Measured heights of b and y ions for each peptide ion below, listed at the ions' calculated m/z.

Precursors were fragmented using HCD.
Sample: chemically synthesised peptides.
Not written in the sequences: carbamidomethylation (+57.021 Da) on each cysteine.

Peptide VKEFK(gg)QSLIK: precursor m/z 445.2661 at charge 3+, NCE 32
{147.113, 10000} = y1+
{617.861, 7100} = y9++
{460.313, 6699} = y4+
{260.197, 6001} = y2+
{588.372, 5200} = y5+
{228.171, 2300} = b2+
{357.213, 2100} = b3+
{373.281, 1600} = y3+
{504.282, 1200} = b4+
{977.578, 1100} = y7+
{830.509, 1000} = y6+
{1106.620, 600} = y8+
{415.758, 500} = y6++

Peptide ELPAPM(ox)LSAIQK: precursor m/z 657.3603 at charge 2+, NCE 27
{536.297, 10000} = y10++
{452.252, 8301} = y8++
{903.497, 2600} = y8+
{1071.587, 1400} = y10+
{243.134, 700} = b2+
{487.771, 400} = y9++
{340.187, 300} = b3+
{546.325, 300} = y5+
{659.409, 300} = y6+
{974.534, 300} = y9+
{147.113, 200} = y1+
{275.171, 200} = y2+
{411.224, 200} = b4+
{592.839, 200} = y11++
{459.293, 100} = y4+
{806.444, 100} = y7+

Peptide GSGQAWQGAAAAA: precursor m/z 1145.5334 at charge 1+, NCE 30
{715.316, 10000} = b7+
{587.257, 7402} = b6+
{843.374, 6299} = b9+
{401.178, 6001} = b5+
{985.449, 4199} = b11+
{914.411, 3999} = b10+
{772.337, 3301} = b8+
{330.141, 2200} = b4+
{1056.486, 1500} = b12+
{431.225, 1300} = y6+

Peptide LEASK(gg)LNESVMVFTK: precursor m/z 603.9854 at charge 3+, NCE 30
{243.134, 10000} = b2+
{625.338, 7998} = y5+
{811.438, 7402} = y7+
{724.406, 6001} = y6+
{1054.524, 5898} = y9+
{395.229, 5801} = y3+
{784.411, 4099} = y13++
{940.481, 3601} = y8+
{1167.608, 3501} = y10+
{147.113, 3201} = y1+
{248.160, 3201} = y2+
{494.297, 2700} = y4+
{848.932, 2600} = y14++
{748.893, 2500} = y12++
{705.376, 2300} = y11++
{643.341, 1899} = b5+
{756.425, 1899} = b6+
{314.171, 1300} = b3+
{500.259, 600} = b8++

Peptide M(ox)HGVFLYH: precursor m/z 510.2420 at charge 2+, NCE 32
{156.077, 10000} = y1+
{319.140, 1700} = y2+
{285.102, 1100} = b2+
{436.724, 1100} = y7++
{735.382, 1100} = y6+
{701.344, 900} = b6+
{441.191, 800} = b4+
{342.123, 600} = b3+
{588.260, 600} = b5+
{432.224, 400} = y3+
{579.293, 400} = y4+

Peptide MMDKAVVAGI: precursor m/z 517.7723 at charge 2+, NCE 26
{189.123, 10000} = y2+
{903.443, 6802} = b9+
{775.384, 6201} = b7+
{846.421, 5801} = b8+
{772.456, 5601} = y8+
{132.102, 5098} = y1+
{676.316, 4199} = b6+
{260.160, 3501} = y3+
{263.088, 1300} = b2+
{577.247, 1100} = b5+
{359.229, 1000} = y4+
{452.225, 600} = b9++
{506.210, 600} = b4+
{423.714, 500} = b8++
{657.429, 400} = y7+
{378.115, 300} = b3+
{388.196, 300} = b7++
{458.297, 200} = y5+
{529.334, 200} = y6+

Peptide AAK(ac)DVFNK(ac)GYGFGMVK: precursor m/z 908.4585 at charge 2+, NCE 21
{858.418, 10000} = y8+
{527.282, 8301} = b5+
{313.187, 8198} = b3+
{638.333, 7002} = y6+
{428.214, 5801} = b4+
{434.243, 5601} = y4+
{1289.635, 5400} = y11+
{1142.566, 5298} = y10+
{958.499, 5000} = b8+
{147.113, 4099} = y1+
{674.351, 3799} = b6+
{246.181, 3301} = y2+
{1028.523, 2800} = y9+
{801.396, 2400} = y7+
{1178.584, 2000} = b10+
{1503.730, 1801} = y13+
{581.312, 1400} = y5+
{788.394, 1400} = b7+
{377.222, 800} = y3+
{1015.521, 600} = b9+
{837.421, 500} = y14++
{1388.703, 500} = y12+

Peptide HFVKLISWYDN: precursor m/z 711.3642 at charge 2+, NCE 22
{645.338, 10000} = b10++
{285.135, 3333} = b2+
{738.466, 2778} = b6+
{411.151, 2222} = y3+
{587.824, 2222} = b9++
{1137.594, 2222} = y9+
{133.061, 1666} = y1+
{248.088, 1111} = y2+
{384.203, 1111} = b3+
{597.230, 1111} = y4+
{684.262, 1111} = y5+
{825.498, 1111} = b7+
{1011.577, 1111} = b8+
{1038.526, 1111} = y8+
{1284.662, 1111} = y10+

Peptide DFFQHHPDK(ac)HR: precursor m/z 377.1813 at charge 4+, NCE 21
{415.207, 10000} = y9+++
{347.685, 2400} = y5++
{484.744, 1801} = y7++
{241.645, 1100} = y3++
{464.230, 1000} = y10+++
{694.363, 800} = y5+
{416.215, 700} = y6++
{263.103, 500} = b2+
{366.185, 400} = y8+++
{548.773, 400} = y8++
{175.119, 300} = y1+
{323.499, 300} = y7+++
{482.283, 300} = y3+
{512.717, 300} = b8++
{277.812, 200} = y6+++
{312.178, 200} = y2+
{597.310, 200} = y4+
{622.308, 100} = y9++
{831.422, 100} = y6+